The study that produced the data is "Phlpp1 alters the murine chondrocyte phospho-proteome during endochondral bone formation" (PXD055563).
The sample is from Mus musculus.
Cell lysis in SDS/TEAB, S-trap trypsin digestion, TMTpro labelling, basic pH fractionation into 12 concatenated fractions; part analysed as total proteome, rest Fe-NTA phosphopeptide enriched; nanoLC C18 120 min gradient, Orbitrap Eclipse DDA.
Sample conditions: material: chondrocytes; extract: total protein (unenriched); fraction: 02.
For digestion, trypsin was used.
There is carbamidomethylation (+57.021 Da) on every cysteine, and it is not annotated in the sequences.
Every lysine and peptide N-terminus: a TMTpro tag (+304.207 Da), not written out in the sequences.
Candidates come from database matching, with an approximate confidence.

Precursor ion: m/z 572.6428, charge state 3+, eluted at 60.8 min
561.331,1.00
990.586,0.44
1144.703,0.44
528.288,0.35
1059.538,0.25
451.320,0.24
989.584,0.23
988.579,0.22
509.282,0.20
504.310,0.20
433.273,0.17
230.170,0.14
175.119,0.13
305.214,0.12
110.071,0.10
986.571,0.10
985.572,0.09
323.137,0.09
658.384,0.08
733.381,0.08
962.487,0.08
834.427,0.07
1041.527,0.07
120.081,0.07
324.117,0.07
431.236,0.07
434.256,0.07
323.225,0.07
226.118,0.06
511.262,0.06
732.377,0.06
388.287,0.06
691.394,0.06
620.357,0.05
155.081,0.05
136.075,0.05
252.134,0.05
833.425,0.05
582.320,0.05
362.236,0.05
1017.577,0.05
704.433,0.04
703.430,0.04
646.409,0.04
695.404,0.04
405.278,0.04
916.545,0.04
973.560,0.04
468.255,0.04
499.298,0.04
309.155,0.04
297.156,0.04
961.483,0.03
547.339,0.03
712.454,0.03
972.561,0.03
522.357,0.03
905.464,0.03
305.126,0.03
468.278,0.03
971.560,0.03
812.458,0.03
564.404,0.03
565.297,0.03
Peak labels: {"175.119": "y1", "431.236": "y5", "528.288": "y6", "732.377": "y8", "833.425": "y9", "961.483": "y11", "362.236": "b1", "433.273": "b2", "504.310": "b3", "561.331": "b4", "658.384": "b5", "812.458": "b7", "511.262": "y6-NH3", "405.278": "a2", "226.118": "AGP internal", "252.134": "GPP internal", "297.156": "AAGP internal", "309.155": "GPPG internal", "120.081": "imm. F", "305.214": "cleaved tag"}
ID: GAAGPPGATGFPGAAGR
P(correct): 99%
Not ruled out: n/a
Chemical formula: C69[13C]7H119N21[15N]2O22
Calculated mass: 1714.9076 Da
Bond coverage: 12 of 16
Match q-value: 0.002
Organism: Mus musculus
Residues the ladder does not order: G10-F11, G13-G16